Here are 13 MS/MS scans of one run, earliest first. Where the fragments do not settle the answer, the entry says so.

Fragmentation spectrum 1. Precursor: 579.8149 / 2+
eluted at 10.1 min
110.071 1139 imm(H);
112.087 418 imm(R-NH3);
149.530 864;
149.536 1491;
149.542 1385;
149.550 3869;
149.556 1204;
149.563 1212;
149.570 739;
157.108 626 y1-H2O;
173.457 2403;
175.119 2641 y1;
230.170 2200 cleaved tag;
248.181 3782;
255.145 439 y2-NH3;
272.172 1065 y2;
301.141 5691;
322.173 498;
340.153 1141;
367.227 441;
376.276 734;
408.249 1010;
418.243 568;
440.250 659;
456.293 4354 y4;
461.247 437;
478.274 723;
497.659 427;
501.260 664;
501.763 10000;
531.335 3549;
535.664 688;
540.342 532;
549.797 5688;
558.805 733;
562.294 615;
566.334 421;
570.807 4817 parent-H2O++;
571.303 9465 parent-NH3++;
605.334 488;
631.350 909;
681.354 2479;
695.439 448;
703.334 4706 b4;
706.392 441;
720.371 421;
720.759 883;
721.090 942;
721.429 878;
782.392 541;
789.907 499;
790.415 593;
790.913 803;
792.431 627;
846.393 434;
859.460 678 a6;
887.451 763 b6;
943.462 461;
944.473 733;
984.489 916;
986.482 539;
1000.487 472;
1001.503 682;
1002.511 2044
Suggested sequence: [TMT6plex]-AHQDALPR with a sodium ion in place of a proton (+21.982 Da) (unlocalised)
Confidence: leaning, 65%
Could also be: anything else, doubtful, 35%

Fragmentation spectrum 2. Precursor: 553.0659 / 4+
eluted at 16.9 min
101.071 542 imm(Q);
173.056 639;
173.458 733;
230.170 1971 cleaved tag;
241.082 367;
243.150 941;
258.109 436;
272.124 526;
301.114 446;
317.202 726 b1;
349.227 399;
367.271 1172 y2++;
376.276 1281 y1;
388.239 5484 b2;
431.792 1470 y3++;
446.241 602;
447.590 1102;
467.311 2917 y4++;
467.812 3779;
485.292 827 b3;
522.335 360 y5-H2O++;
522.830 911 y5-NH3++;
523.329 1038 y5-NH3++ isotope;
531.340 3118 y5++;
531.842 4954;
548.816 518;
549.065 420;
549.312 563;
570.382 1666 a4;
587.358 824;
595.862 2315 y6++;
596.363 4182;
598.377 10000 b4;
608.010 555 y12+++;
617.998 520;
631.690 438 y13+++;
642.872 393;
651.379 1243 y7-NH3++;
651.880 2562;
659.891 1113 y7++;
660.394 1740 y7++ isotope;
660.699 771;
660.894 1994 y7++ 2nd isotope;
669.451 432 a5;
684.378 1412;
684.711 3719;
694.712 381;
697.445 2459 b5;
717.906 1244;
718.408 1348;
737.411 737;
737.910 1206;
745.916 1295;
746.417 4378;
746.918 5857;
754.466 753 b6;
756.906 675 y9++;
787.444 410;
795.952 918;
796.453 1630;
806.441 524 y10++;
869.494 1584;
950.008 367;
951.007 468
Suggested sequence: [TMT6plex]-SAPIVGDQEQAEK[TMT6plex]K[TMT6plex] and a sodium ion in place of a proton (+21.982 Da), position not fixed by the fragments
Confidence: fairly confident, 90%

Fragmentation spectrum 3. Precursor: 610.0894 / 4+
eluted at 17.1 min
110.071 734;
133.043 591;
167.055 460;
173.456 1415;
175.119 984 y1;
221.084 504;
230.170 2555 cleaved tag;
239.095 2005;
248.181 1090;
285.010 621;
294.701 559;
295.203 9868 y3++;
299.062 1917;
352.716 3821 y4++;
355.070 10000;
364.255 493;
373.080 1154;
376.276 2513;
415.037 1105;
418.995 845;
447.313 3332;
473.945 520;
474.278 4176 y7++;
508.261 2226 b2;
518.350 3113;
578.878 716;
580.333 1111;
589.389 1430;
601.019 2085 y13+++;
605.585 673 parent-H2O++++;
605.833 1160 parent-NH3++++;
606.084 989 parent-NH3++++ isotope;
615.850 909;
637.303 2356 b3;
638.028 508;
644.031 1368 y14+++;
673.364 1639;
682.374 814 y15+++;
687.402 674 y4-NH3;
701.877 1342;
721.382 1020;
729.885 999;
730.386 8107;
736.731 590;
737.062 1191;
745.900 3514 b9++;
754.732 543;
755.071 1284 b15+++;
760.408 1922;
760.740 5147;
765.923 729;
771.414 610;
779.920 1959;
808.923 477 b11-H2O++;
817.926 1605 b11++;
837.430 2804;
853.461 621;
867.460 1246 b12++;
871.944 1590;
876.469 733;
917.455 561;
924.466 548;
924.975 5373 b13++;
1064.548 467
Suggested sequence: [TMT6plex]-YDEPLGK[TMT6plex]NDGSVN[Deamidated]GK[TMT6plex]R
Confidence: confident, 99%
Precursor mass error: +2.8 ppm; Cleavages seen: 8 of 15; Order taken from the database: P4-D9, G10-S11, G14-K15

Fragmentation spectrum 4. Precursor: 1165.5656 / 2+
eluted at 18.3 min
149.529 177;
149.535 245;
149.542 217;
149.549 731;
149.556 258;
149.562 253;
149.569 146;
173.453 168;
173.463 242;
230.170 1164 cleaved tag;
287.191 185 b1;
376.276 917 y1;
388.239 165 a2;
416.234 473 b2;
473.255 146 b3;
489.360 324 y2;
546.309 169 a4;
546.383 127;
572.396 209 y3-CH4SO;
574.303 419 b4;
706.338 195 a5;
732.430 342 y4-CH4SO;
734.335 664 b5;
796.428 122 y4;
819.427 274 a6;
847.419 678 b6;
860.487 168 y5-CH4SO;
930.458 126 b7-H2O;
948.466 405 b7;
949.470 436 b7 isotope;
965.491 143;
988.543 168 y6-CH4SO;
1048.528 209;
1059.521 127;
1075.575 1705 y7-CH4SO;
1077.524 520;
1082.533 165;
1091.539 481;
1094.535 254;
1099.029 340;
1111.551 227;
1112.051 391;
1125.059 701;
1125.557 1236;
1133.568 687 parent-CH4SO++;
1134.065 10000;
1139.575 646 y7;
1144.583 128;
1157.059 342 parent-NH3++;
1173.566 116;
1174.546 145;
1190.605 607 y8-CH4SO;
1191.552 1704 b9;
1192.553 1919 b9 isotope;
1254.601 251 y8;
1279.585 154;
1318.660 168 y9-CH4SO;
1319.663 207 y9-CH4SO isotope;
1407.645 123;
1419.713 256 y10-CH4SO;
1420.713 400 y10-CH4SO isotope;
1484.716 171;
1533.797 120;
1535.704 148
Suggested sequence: [TMT6plex]-GEGTC[Carbamidomethyl]ITQN[Deamidated]SQQC[Carbamidomethyl]M[Oxidation]LK[TMT6plex]
Confidence: confident, 98%
Precursor mass error: +2.1 ppm; Cleavages seen: 12 of 15; Order taken from the database: S10-Q12, C13-M14

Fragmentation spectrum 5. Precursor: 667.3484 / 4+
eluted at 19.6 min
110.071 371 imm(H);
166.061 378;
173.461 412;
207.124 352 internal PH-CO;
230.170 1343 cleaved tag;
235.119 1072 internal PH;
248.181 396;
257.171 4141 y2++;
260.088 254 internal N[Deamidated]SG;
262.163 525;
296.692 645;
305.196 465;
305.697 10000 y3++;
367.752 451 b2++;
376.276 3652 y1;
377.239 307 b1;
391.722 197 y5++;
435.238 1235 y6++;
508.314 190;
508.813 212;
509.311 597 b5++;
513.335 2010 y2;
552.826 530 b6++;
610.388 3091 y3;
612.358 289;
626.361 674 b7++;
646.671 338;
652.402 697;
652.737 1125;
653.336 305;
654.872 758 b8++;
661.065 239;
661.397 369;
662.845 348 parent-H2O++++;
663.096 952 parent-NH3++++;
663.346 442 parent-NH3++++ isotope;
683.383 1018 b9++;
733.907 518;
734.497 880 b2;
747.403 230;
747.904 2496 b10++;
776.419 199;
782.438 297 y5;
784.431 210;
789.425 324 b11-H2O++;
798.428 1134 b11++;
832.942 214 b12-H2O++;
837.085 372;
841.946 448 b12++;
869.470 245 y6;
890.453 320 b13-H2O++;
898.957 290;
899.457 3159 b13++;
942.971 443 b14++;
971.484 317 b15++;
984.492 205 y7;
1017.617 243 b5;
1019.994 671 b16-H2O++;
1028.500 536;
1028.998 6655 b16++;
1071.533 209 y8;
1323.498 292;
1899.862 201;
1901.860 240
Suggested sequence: [TMT6plex]-FK[TMT6plex]PGESFGGETSN[Deamidated]SGDPHK[TMT6plex]
Confidence: confident, 99%
Precursor mass error: +2.0 ppm; Cleavages seen: 16 of 18; Order taken from the database: P3-E5

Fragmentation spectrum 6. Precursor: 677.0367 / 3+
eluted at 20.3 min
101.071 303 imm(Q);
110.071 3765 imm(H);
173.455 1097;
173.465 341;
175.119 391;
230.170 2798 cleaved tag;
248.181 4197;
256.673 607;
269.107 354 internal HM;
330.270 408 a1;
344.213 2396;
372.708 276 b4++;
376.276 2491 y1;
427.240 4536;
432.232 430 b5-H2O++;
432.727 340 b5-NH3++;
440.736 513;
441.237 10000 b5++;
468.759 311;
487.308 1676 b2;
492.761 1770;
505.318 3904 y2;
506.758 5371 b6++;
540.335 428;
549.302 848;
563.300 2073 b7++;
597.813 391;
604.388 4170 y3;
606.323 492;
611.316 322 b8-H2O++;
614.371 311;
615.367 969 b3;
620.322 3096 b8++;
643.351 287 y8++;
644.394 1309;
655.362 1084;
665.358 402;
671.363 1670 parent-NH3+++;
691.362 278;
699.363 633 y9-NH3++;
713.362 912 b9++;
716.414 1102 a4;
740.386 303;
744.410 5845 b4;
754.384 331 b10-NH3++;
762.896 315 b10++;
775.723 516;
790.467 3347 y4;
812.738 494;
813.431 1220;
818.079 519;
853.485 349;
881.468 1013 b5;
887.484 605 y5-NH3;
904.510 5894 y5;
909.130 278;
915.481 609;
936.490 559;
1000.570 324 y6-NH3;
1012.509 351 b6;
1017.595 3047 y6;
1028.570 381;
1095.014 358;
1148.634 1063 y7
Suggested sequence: K[TMT6plex]EQEHMINWVEK[TMT6plex]
Confidence: tentative, 60%
Could also be: [TMT6plex]-KEQEHMINWVEK[TMT6plex], tentative, 40%

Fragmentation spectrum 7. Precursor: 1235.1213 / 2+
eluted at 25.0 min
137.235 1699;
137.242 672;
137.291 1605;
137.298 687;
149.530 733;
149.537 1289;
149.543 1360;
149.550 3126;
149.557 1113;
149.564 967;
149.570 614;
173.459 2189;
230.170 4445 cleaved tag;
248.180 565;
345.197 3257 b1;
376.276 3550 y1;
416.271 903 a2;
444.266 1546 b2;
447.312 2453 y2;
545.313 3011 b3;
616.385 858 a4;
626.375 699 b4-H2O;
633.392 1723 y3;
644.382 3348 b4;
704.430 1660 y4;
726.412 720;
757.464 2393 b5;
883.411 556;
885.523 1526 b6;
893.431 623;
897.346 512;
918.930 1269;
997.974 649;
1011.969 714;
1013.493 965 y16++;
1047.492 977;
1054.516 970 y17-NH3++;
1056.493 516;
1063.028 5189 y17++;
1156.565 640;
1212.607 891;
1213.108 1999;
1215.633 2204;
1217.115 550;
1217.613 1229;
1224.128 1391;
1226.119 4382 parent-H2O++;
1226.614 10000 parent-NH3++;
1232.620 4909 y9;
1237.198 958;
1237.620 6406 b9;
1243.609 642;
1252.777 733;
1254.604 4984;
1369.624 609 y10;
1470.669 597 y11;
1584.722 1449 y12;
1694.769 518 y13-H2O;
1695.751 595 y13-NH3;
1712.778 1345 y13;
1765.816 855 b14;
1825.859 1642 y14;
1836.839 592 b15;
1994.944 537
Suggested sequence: [TMT6plex]-DVTVLQNTDGNNNEAWAK[TMT6plex] with a sodium ion in place of a proton (+21.982 Da) (unlocalised)
Confidence: fairly confident, 90%

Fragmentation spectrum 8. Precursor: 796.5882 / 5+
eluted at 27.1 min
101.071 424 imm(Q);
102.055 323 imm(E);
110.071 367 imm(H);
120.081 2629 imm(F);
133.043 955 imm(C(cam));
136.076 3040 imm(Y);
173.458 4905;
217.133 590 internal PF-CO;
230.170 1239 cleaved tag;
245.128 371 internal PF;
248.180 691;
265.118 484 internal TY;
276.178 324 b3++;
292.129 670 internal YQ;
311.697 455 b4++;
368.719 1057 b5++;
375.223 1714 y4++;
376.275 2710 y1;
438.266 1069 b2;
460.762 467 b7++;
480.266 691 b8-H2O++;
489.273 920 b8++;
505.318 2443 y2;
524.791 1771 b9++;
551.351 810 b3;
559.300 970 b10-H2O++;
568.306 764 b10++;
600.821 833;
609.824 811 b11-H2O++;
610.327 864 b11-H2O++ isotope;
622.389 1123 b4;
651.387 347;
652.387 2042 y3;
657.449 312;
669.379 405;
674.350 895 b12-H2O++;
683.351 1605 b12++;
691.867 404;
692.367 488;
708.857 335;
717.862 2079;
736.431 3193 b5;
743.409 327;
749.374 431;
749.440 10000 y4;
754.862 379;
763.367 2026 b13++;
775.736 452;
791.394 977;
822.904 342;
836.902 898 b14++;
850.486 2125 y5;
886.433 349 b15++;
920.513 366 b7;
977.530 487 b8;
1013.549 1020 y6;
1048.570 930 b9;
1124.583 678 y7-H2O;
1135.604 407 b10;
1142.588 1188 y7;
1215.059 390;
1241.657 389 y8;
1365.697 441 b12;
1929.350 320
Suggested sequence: [TMT6plex]-AHIANPSGASTEC[Carbamidomethyl]FVTDNADGTYQVEYTPFEK[TMT6plex] with an M+1 precursor
Confidence: fairly confident, 95%
Cleavages seen: 20 of 31; Order taken from the database: A1-H2, P6-S7, T11-E12, T16-Q24

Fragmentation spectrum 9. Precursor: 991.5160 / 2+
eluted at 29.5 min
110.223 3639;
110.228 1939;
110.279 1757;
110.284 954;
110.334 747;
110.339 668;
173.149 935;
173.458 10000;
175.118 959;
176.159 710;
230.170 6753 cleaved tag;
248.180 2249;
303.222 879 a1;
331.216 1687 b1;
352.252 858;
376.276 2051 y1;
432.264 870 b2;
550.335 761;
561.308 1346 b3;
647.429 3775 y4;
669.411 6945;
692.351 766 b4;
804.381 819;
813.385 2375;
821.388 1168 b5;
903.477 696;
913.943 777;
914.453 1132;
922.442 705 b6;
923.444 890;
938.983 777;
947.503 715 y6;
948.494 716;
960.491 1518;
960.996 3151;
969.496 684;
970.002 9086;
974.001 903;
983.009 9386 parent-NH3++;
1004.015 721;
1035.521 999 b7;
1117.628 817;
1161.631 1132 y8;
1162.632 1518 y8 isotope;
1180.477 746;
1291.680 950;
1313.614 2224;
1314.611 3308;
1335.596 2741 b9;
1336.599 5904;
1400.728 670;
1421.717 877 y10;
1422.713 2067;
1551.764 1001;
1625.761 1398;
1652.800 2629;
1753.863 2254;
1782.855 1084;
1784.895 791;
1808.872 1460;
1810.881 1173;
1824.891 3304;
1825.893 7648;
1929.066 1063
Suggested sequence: [TMT6plex]-TTEMETIYDLGTK[TMT6plex] with a sodium ion in place of a proton (+21.982 Da) (unlocalised)
Confidence: fairly confident, 90%

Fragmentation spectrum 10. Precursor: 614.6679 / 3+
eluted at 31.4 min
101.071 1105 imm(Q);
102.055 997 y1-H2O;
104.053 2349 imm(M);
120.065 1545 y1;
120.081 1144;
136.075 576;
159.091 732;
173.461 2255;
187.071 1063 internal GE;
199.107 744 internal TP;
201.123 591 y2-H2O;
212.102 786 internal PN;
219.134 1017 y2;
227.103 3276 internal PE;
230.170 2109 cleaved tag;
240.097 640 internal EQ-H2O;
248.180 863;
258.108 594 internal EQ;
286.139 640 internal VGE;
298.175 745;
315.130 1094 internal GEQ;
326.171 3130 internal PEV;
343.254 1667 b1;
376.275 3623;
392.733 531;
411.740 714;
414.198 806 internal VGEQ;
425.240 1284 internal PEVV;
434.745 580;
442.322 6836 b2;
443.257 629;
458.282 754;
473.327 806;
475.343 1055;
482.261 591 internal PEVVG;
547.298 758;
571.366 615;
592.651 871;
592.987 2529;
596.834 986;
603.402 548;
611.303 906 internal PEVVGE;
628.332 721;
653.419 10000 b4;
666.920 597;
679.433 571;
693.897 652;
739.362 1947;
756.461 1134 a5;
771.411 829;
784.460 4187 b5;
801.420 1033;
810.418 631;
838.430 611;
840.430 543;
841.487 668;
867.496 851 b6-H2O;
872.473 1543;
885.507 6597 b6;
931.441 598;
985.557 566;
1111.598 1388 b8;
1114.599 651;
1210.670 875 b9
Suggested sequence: [TMT6plex]-LVPNMTPEVVGEQVT
Confidence: confident, 99%
Precursor mass error: +0.6 ppm; Cleavages seen: 9 of 14; Order taken from the database: P3-N4, P7-E8, V10-Q13

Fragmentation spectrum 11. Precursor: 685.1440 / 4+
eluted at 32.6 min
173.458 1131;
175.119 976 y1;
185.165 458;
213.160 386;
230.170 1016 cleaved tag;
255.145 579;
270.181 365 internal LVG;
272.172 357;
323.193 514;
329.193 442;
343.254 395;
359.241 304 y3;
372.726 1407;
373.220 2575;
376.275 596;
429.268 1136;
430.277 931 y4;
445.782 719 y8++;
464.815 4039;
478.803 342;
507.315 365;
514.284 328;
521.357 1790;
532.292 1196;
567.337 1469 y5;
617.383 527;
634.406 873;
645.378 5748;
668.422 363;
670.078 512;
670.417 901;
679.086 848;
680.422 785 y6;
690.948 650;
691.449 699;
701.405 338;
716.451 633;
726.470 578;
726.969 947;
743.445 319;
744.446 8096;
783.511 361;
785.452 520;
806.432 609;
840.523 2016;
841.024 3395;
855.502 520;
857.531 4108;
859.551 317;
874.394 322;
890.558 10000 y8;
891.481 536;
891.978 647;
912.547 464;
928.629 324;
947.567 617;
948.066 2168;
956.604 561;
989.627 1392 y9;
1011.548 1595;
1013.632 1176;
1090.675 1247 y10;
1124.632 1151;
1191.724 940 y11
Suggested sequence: [TMT6plex]-SGGNLVLVGLGSEMTTVPLLHAAIR with an M+3 precursor
Confidence: leaning, 70%
Could also be: [TMT6plex]-SGGN[Deamidated]LVLVGLGSEMTTVPLLHAAIR with an M+2 precursor, doubtful, 15%

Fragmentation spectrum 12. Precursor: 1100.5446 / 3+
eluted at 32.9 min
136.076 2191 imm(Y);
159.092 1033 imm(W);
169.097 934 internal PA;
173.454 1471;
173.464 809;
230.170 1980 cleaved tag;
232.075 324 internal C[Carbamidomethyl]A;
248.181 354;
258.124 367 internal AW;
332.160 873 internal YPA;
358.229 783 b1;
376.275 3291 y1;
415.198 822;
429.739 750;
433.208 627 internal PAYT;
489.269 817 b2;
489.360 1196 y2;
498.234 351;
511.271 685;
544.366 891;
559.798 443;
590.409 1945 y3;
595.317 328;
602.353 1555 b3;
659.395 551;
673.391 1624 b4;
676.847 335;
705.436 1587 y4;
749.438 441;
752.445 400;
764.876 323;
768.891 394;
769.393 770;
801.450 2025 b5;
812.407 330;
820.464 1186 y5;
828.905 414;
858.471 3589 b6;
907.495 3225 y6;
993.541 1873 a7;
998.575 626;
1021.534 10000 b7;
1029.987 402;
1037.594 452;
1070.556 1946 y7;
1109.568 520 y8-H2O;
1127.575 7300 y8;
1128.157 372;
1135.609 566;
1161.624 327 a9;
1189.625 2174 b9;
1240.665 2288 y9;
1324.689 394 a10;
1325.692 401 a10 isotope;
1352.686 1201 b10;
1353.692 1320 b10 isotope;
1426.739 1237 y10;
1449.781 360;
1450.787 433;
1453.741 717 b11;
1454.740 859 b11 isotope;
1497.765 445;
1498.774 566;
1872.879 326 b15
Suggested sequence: [TMT6plex]-QMLAQGYPAYTTSC[Carbamidomethyl]AWLGYSDDTLK[TMT6plex] with an M+1 precursor
Confidence: confident, 99%
Cleavages seen: 20 of 24; Order taken from the database: P8-A9, T12-A15

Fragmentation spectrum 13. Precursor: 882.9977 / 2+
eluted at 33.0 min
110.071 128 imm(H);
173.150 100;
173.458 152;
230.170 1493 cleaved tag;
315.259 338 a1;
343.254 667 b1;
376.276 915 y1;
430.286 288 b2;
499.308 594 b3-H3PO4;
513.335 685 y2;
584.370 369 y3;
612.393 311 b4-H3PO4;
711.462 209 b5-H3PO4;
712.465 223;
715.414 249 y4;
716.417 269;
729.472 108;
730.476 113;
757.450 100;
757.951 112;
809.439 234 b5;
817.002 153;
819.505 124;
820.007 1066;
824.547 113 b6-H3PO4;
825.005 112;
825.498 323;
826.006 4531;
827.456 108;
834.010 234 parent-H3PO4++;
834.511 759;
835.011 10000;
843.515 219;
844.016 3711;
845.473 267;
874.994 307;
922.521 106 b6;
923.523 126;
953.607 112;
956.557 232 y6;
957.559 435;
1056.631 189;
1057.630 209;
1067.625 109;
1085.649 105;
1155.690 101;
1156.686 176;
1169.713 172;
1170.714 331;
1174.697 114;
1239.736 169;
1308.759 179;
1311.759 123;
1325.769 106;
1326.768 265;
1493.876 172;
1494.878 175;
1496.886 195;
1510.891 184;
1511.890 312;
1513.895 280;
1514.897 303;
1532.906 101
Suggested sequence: [TMT6plex]-LSS[Phospho]LVIQMAHK[TMT6plex]
Confidence: fairly confident, 95%
Precursor mass error: +1.9 ppm; Cleavages seen: 8 of 10; Order taken from the database: S3-V5

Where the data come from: The sample is from Homo sapiens. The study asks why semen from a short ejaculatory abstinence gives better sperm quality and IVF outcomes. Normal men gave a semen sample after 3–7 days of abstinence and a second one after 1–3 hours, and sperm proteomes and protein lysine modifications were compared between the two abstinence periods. The sample: material: sperm from semen; clinical group: normal. Enzymatic digestion was performed using trypsin. Fragmentation by HCD; spectra measured on Orbitrap Fusion.